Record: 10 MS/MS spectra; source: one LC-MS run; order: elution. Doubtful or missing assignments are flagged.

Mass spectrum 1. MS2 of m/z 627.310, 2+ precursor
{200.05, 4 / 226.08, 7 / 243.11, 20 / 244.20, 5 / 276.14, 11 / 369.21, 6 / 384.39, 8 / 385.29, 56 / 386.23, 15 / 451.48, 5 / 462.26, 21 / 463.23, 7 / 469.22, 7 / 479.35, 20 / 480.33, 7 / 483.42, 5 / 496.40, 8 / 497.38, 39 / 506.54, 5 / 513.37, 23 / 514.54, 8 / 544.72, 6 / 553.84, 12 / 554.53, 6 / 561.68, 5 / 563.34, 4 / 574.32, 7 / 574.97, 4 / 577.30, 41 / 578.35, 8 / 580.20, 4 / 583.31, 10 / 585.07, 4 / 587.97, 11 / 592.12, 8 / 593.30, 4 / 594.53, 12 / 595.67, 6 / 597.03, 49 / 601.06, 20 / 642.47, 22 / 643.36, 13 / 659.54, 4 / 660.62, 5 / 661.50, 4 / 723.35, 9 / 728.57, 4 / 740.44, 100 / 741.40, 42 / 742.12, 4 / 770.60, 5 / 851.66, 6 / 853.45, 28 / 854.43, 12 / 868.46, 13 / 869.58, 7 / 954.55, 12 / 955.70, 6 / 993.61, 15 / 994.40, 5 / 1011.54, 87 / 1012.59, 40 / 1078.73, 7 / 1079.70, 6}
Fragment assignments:
* 740.44 = y6+
* 1011.54 = y9+
* 741.40 = y6+ isotope
* 577.30 = y5+
* 1012.59 = y9+ isotope
* 497.38 = y9-H2O++ or b5-NH3+
* 853.45 = y7+
* 462.26 = y4+
* 243.11 = b2+
* 954.55 = y8+
* 854.43 = y7+ isotope
* 276.14 = y2+
* 723.35 = y6-NH3+
* 592.12 = y10++
* 578.35 = y5+ isotope
* 496.40 = b5-H2O+
* 463.23 = y4+ isotope
* 226.08 = b2-NH3+
* 955.70 = y8+ isotope
Interpretation: AK(carb)GTLYDGETR
Certainty: 0.90
Modified residues: carbamylation on K2

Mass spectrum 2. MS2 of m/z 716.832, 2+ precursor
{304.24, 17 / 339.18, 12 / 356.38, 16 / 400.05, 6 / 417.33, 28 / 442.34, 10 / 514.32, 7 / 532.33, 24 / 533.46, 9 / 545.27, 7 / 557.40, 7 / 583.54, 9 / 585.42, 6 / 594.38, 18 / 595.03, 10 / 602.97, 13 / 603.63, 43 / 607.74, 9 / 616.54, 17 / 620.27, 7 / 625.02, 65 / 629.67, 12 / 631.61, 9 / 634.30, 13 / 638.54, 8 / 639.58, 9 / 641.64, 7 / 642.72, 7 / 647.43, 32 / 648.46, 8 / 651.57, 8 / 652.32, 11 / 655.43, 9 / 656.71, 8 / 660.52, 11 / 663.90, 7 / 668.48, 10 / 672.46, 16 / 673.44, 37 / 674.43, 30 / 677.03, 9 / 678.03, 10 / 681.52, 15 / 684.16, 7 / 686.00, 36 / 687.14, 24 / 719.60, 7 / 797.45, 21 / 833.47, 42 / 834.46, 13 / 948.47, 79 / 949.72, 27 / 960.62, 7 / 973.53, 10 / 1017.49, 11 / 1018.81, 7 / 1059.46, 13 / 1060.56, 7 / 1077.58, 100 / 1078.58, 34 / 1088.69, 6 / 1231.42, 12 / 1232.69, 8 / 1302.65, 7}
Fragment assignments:
* 1077.58 = y9+
* 948.47 = y8+
* 625.02 = y10++
* 833.47 = y7+
* 1078.58 = y9+ isotope
* 647.43 = y5+
* 417.33 = y3+
* 532.33 = y4+
* 304.24 = y2+
* 356.38 = b3+
* 1059.46 = y9-H2O+
* 834.46 = y7+ isotope
* 660.52 = y11++
* 533.46 = y4+ isotope
* 648.46 = y5+ isotope
* 514.32 = y4-H2O+
* 1302.65 = y11-NH3+
Interpretation: IAK(carb)EDDADDIER
Certainty: 0.85
Modified residues: carbamylation on K3

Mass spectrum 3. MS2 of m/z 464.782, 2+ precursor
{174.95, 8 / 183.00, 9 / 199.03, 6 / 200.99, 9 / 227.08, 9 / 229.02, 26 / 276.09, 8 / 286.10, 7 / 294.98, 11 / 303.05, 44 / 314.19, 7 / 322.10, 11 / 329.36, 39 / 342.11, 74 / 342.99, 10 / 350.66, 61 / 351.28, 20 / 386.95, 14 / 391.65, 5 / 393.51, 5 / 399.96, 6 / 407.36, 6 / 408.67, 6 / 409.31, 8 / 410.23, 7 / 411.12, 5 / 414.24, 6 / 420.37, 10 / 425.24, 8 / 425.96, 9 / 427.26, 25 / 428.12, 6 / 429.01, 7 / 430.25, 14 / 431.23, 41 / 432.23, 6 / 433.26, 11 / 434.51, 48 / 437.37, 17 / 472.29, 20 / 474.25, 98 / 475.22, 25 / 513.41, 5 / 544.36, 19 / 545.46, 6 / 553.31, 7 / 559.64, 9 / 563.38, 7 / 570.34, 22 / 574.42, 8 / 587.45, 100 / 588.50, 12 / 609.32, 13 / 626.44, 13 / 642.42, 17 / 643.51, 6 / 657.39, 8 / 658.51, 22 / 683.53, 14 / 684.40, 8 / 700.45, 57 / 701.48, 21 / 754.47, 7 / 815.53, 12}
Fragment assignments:
* 587.45 = y4+
* 474.25 = y3+
* 342.11 = b3+
* 350.66 = y5++
* 700.45 = y5+
* 303.05 = y2+
* 229.02 = b2+
* 475.22 = y3+ isotope
* 570.34 = y4-NH3+
* 701.48 = y5+ isotope
* 437.37 = b4-H2O+
* 609.32 = b5-NH3+
* 626.44 = b5+
* 588.50 = y4+ isotope
* 815.53 = y6+
* 200.99 = a2+
* 174.95 = y1+
* 286.10 = y2-NH3+
* 754.47 = b6+
* 314.19 = a3+
Interpretation: LDILK(carb)QR
Certainty: 0.85
Modified residues: carbamylation on K5

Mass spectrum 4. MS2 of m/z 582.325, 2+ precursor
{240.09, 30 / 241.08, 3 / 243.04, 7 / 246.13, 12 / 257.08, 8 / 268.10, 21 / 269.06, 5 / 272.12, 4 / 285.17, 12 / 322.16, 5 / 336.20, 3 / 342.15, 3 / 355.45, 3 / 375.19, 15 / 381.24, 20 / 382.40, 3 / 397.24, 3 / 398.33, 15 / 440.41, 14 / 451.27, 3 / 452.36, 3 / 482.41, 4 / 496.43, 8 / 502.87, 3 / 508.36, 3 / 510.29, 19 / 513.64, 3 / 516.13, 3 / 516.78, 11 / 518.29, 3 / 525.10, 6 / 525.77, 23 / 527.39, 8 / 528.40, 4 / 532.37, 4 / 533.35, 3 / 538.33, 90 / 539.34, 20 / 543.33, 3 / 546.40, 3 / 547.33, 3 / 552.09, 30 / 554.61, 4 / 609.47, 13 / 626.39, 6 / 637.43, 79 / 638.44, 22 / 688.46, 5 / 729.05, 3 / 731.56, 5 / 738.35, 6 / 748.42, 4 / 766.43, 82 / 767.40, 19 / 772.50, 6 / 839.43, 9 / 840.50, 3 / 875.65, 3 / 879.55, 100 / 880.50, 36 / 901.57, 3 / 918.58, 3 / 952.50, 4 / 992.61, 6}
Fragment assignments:
* 879.55 = y7+
* 538.33 = y4+
* 766.43 = y6+
* 637.43 = y5+
* 880.50 = y7+ isotope
* 638.44 = y5+ isotope
* 268.10 = b2-NH3+
* 539.34 = y4+ isotope
* 381.24 = b3-NH3+
* 510.29 = b4-NH3+
* 767.40 = y6+ isotope
* 398.33 = b3+
* 375.19 = y3+
* 440.41 = y7++
* 609.47 = b5-NH3+
* 246.13 = y2+
* 285.17 = b2+
* 527.39 = b4+
* 992.61 = y8+
* 626.39 = b5+
* 772.50 = b6-NH3+
* 748.42 = y6-H2O+
* 528.40 = b4+ isotope
* 382.40 = b3-NH3+ isotope
* 901.57 = b7-NH3+
* 918.58 = b7+
Interpretation: K(carb)LLEVYEAR
Certainty: 0.90
Modified residues: carbamylation on K1

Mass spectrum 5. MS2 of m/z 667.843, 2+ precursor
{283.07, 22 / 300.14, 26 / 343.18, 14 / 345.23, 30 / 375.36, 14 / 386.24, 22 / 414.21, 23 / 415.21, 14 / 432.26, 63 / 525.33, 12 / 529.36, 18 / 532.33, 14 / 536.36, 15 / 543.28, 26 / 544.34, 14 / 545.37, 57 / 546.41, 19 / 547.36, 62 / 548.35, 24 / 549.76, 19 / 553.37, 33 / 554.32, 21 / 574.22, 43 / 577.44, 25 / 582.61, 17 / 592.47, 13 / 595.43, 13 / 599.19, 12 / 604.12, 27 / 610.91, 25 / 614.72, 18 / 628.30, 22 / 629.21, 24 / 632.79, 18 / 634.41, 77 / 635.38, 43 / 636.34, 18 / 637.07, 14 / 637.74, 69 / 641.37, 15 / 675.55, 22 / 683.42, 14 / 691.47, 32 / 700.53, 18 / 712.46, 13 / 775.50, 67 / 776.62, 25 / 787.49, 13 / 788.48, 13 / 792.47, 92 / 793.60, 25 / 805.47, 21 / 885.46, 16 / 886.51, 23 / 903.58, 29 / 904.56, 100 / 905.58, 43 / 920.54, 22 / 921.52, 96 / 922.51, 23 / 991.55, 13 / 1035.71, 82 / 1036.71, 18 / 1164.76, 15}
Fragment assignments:
* 904.56 = y8+
* 1035.71 = y9+
* 775.50 = y7+
* 432.26 = y4+
* 545.37 = y5+
* 905.58 = y8+ isotope
* 345.23 = y3+
* 903.58 = b8+
* 300.14 = b3+
* 543.28 = b5-NH3+
* 776.62 = y7+ isotope
* 886.51 = y8-H2O+ or b8-NH3+
* 414.21 = b4-NH3+
* 546.41 = y5+ isotope
* 1036.71 = y9+ isotope
* 885.46 = b8-H2O+
* 532.33 = a5+
Interpretation: AGK(carb)MEETLSGLR
Certainty: 0.60
Lower-ranked matches: (carb)-AGKMEETLSGLR - 0.25

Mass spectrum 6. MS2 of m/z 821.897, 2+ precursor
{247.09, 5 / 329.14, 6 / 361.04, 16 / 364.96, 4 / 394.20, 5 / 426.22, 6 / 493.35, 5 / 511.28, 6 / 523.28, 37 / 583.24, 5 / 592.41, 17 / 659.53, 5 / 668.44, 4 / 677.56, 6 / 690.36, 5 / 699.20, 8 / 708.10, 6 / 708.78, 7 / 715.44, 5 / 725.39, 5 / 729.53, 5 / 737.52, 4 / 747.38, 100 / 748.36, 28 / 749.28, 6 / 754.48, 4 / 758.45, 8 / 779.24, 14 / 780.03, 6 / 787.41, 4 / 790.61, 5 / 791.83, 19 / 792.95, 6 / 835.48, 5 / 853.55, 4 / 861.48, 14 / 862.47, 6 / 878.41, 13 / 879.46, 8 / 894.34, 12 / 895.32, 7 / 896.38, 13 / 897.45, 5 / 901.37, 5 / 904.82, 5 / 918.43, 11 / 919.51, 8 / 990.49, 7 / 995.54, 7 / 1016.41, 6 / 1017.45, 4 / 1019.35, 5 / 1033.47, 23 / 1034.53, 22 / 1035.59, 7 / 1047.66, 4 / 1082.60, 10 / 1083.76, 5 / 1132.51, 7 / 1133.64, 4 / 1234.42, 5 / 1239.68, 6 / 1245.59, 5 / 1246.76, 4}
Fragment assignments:
* 747.38 = y6+
* 748.36 = y6+ isotope
* 1033.47 = y8+
* 592.41 = b5-H2O+
* 361.04 = y2+
* 878.41 = b7-H2O+
* 896.38 = b7+
* 918.43 = y7+
* 1132.51 = y9+
* 1016.41 = y8-NH3+
* 511.28 = b4+
* 247.09 = b2+
* 493.35 = b4-H2O+
* 901.37 = y7-NH3+
* 897.45 = b7+ isotope
* 725.39 = b6+
* 1133.64 = y9+ isotope
* 1017.45 = y8-NH3+ isotope
Interpretation: VFYTVDK(carb)PSSDWR
Certainty: 0.90
Modified residues: carbamylation on K7

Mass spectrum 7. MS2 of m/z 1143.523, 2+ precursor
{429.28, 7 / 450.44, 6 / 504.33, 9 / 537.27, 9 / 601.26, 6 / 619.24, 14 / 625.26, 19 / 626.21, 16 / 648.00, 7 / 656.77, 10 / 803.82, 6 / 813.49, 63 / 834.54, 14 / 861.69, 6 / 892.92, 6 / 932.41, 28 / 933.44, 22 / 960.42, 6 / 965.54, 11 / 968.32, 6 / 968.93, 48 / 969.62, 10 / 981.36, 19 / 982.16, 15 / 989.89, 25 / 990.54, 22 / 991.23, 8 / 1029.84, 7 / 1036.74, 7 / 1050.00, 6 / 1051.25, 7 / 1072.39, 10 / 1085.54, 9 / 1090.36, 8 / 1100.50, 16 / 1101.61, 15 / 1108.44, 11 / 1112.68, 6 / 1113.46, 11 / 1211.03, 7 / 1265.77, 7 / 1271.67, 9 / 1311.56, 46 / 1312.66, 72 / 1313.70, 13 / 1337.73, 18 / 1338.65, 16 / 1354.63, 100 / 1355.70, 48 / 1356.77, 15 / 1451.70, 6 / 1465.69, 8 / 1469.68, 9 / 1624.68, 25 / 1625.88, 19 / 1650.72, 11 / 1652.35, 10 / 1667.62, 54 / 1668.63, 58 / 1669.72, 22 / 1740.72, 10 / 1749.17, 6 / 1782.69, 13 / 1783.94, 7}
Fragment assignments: no ion series assigned
Interpretation: unassigned

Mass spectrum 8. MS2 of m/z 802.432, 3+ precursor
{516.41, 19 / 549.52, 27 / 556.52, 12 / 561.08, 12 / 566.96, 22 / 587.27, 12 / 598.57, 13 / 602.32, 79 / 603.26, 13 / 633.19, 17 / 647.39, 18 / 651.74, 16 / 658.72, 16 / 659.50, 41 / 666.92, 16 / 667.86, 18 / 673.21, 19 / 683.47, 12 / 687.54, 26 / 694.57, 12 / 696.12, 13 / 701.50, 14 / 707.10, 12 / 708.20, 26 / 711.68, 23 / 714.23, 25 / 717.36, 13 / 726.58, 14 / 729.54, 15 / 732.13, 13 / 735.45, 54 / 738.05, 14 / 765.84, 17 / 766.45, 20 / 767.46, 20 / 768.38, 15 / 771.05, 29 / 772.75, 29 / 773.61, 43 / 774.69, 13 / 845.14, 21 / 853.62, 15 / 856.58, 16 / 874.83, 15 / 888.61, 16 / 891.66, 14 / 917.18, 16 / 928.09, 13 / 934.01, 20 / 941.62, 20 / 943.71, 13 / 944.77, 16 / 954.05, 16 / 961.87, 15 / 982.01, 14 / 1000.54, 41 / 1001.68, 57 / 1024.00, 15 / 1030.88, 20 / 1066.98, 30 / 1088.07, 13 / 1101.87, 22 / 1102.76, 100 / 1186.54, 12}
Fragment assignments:
* 1000.54 = b11+
* 549.52 = b12++
* 1030.88 = y22++
* 516.41 = y5+ or b5+
* 647.39 = b14++
* 587.27 = y6+
Interpretation: VM(ox)VGLPTTGGAPPVAPVEEAAK(carb)AIA
Certainty: 0.85
Modified residues: oxidation on M2 and carbamylation on K22

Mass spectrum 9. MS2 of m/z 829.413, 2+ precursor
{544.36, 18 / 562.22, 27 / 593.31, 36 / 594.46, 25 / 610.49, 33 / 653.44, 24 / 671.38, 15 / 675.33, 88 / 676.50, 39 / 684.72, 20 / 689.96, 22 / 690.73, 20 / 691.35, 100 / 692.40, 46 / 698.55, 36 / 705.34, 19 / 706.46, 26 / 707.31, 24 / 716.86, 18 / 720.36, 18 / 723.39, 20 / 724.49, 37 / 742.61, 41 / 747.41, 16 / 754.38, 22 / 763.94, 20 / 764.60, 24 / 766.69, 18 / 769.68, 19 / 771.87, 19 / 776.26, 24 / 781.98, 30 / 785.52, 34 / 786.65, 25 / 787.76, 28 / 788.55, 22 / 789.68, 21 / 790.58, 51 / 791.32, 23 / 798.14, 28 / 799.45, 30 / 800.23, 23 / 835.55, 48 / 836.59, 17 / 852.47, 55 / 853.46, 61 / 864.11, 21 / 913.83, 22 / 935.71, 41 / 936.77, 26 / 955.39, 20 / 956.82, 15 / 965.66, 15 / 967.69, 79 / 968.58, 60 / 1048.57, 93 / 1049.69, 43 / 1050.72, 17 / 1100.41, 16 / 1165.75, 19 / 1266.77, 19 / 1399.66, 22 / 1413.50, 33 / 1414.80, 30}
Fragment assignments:
* 691.35 = y6+
* 1048.57 = y9+
* 967.69 = b8+
* 968.58 = b8+ isotope
* 852.47 = b7+
* 692.40 = y6+ isotope
* 1049.69 = y9+ isotope
* 935.71 = y8+
* 593.31 = b5-NH3+
* 1413.50 = b12+
* 610.49 = b5+
* 936.77 = y8+ isotope
* 706.46 = b6-NH3+
* 723.39 = b6+
* 705.34 = b6-H2O+
* 1165.75 = b10+
* 1266.77 = b11+
* 720.36 = y12++
Interpretation: AFK(carb)GYLEDPTTM(ox)LL
Certainty: 0.70
Lower-ranked matches: (carb)-AFKGYLEDPTTM(ox)LL - 0.15

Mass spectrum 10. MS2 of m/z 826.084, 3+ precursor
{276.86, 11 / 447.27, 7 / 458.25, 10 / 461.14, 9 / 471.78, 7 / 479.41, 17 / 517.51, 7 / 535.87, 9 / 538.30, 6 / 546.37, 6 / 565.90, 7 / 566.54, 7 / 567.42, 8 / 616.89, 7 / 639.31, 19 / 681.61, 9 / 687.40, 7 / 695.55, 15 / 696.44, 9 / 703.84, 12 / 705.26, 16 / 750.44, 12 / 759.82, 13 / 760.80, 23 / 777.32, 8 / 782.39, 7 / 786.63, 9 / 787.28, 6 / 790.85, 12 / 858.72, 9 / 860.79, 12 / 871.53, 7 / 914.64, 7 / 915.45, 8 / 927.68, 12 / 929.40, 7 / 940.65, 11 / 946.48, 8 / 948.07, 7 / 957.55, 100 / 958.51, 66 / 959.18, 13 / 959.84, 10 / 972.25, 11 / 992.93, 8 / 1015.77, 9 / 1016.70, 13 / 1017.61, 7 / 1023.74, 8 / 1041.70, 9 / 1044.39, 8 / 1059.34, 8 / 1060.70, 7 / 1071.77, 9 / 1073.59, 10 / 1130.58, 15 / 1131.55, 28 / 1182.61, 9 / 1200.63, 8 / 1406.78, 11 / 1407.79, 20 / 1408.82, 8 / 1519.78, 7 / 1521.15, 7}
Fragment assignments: no ion series assigned
Interpretation: no confident match

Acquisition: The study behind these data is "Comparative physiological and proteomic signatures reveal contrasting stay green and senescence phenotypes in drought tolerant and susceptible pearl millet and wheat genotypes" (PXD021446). Organisms in this study: Triticum aestivum and [Pennisetum] glaucum subsp. monodii. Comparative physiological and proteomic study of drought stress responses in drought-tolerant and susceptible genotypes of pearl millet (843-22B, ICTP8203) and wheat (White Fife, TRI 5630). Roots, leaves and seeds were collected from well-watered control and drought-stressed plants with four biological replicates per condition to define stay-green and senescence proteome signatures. Experimental condition: extract: total protein, SDS-PAGE pre-fractionated, in-gel tryptic digest. The enzyme used for digestion was trypsin. MS/MS on LTQ Orbitrap Elite, fragmentation by CID. Low-resolution MS/MS; allow 0.5 m/z on fragment masses.